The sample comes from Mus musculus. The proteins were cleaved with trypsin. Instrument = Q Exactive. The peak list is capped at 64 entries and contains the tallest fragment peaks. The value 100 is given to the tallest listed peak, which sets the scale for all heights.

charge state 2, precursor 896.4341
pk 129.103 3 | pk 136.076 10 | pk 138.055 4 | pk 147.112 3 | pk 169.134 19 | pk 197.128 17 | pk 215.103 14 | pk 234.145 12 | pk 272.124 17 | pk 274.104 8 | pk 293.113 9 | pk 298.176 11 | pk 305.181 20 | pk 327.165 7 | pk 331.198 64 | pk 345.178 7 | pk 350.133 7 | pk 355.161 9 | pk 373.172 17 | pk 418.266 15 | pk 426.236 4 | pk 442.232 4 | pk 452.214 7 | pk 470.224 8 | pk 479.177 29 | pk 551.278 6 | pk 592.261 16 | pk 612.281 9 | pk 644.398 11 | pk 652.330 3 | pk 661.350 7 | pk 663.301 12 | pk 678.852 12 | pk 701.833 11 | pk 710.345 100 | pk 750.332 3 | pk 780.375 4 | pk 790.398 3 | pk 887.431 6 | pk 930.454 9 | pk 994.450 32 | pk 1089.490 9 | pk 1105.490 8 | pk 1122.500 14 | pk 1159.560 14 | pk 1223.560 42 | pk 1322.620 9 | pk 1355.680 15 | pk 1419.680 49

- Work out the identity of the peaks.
  * 129.103 = y1-H2O
* 147.112 = y1
* 169.134 = internal PV-CO
* 197.128 = internal PV
* 215.103 = b2
* 234.145 = y2
* 272.124 = b3
* 274.104 = internal DGT
* 298.176 = internal TPV
* 327.165 = internal TQP
* 331.198 = y3
* 345.178 = a4
* 355.161 = b4-H2O
* 373.172 = b4
* 426.236 = internal PVTQ
* 442.232 = y4-NH3
* 452.214 = b5-H2O
* 470.224 = b5
* 479.177 = internal M[Oxidation]ETT
* 551.278 = b6-H2O
* 612.281 = y11++
* 652.330 = b7-H2O
* 661.350 = y6
* 701.833 = y13-NH3++
* 710.345 = y13++
* 790.398 = y7
* 887.431 = parent-H2O++
* 930.454 = y9-CH4SO
* 994.450 = y9
* 1105.490 = y10-NH3
* 1122.500 = y10
* 1159.560 = y11-CH4SO
* 1223.560 = y11
* 1322.620 = y12
* 1355.680 = y13-CH4SO
* 1419.680 = y13

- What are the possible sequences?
  VDGTPVTQGM[Oxidation]ETTQPSK
Conf.: fairly high
Other candidates: none

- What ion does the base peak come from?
  The m/z 710.345 peak is y13++, meaning the last 13 residues (PVTQGMETTQPSK), charge 2+.

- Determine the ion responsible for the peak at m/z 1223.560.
  The m/z 1223.560 peak is y11, meaning the last 11 residues (TQGMETTQPSK), charge 1+.

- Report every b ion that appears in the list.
  b2, b3, b4 and b5.

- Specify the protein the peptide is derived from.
  Ig lambda-1 chain C region (P01843), residues 43 to 59 (shared; other genes: 4).